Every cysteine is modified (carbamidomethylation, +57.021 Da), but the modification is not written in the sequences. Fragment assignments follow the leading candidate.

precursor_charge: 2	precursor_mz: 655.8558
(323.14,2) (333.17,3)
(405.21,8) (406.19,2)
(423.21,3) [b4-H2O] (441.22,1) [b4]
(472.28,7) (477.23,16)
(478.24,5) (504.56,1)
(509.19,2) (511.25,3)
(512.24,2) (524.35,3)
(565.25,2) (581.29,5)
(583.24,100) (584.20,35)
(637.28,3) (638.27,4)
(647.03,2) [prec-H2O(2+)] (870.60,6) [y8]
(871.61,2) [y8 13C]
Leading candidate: STDHPTALVLTR (confidence 0.40)
Measured neutral mass: 1309.697 Da

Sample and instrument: The biological material was derived from Bacillus subtilis subsp. subtilis str. 168. Sample conditions: strain: 168 trp+; material: cells (intracellular proteins); extract: Arg-C digest; method: LTQ Orbitrap Elite, CID. Dissociation method: CID. MS2 resolution: low (0.5 m/z tolerance).